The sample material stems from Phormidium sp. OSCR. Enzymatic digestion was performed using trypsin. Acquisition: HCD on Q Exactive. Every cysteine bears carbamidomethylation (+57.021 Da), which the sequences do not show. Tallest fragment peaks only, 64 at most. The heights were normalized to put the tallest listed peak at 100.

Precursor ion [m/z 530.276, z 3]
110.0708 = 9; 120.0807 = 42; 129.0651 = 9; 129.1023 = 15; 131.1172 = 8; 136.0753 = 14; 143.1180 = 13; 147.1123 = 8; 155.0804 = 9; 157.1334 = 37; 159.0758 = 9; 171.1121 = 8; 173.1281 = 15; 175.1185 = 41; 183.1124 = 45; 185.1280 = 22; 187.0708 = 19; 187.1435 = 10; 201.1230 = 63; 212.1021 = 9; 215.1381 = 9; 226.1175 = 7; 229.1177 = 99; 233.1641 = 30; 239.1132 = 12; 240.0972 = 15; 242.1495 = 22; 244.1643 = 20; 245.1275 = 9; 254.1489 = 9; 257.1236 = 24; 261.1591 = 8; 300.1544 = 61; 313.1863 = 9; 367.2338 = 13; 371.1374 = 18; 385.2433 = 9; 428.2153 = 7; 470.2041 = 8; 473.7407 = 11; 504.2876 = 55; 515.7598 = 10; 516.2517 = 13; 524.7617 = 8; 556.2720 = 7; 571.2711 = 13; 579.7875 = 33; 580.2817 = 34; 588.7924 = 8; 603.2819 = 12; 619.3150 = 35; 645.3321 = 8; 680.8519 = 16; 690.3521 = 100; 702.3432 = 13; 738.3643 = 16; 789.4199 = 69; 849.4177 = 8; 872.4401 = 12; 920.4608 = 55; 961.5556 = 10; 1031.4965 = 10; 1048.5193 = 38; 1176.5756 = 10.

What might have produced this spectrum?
{"LDALQQMVADSNKR": 0.99}

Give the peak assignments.
  143.1180 int(VA-CO)
  157.1334 int(AL-CO)
  159.0758 int(DA-CO)
  171.1121 int(VA)
  175.1185 y1
  185.1280 int(AL)
  187.0708 int(DA)
  201.1230 a2
  229.1177 b2
  242.1495 int(LQ)
  257.1236 int(QQ)
  300.1544 b3
  313.1863 int(ALQ)
  428.2153 int(DALQ)
  504.2876 y4
  515.7598 y9-H2O++
  516.2517 y9-NH3++
  524.7617 y9++
  579.7875 y10-H2O++
  580.2817 y10-NH3++
  588.7924 y10++
  619.3150 y5
  645.3321 y11++
  680.8519 y12++
  690.3521 y6
  738.3643 y13++
  789.4199 y7
  920.4608 y8
  1031.4965 y9-NH3
  1048.5193 y9
  1176.5756 y10

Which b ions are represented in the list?
b2 and b3.

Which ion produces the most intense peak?
mz=690.3521; ion=y6; description=the last 6 residues (ADSNKR), charge 1+

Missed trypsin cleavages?
Cleavage was missed after K13, for a total of 1.